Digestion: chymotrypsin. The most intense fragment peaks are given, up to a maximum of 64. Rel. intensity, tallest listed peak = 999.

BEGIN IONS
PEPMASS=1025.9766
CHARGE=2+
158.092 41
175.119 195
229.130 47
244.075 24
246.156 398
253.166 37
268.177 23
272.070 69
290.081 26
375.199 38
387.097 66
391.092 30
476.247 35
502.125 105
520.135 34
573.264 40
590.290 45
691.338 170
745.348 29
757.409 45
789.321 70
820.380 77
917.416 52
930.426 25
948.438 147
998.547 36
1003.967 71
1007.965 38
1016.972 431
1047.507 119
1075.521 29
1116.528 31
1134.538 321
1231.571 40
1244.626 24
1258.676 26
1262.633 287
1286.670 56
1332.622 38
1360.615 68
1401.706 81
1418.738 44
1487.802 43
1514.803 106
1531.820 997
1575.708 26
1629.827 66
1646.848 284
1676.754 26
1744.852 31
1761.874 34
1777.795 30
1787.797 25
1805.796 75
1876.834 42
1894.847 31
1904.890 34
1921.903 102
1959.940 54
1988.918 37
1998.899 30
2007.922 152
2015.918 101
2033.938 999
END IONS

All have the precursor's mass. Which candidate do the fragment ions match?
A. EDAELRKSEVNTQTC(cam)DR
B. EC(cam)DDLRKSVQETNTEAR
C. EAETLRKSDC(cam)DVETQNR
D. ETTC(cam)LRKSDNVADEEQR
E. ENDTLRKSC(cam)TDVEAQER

B fits best.

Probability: 99%
Explained peaks: y1 +R = 175.119 | y2 +A = 246.156 | y3 +E = 375.199 | y4 +T = 476.247 | y5 +N = 590.290 | y6 +T = 691.338 | y7 +E = 820.380 | y8 +Q = 948.438 | y9 +V = 1047.507 | y10 +S = 1134.538 | y11 +K = 1262.633 | y12 +R = 1418.738 | y13 +L = 1531.820 | y14 +D = 1646.848 | y15 +D = 1761.874 | y16 +C(cam) = 1921.903 | b2 +EC(cam) = 290.081 | b4 +DD = 520.135 | b6 +LR = 789.321 | b7 +K = 917.416 | b10 +SVQ = 1231.571 | b11 +E = 1360.615 | b13 +TN = 1575.708 | b14 +T = 1676.754 | b15 +E = 1805.796 | b16 +A = 1876.834 | y1-NH3 = 158.092 | y2-NH3 = 229.130 | y5-NH3 = 573.264 | y8-H2O = 930.426 | y10-H2O = 1116.528 | y11-H2O = 1244.626 | y12-NH3 = 1401.706 | y13-NH3 = 1514.803 | y13-H2O++ = 757.409 | y14-NH3 = 1629.827 | y15-NH3 = 1744.852 | y16-NH3 = 1904.890 | b2-H2O = 272.070 | b3-H2O = 387.097 | b4-H2O = 502.125 | b15-H2O = 1787.797 | a11 = 1332.622 | a15 = 1777.795 | precursor-H2O++ = 1016.972 | internal-C(cam)DD = 391.092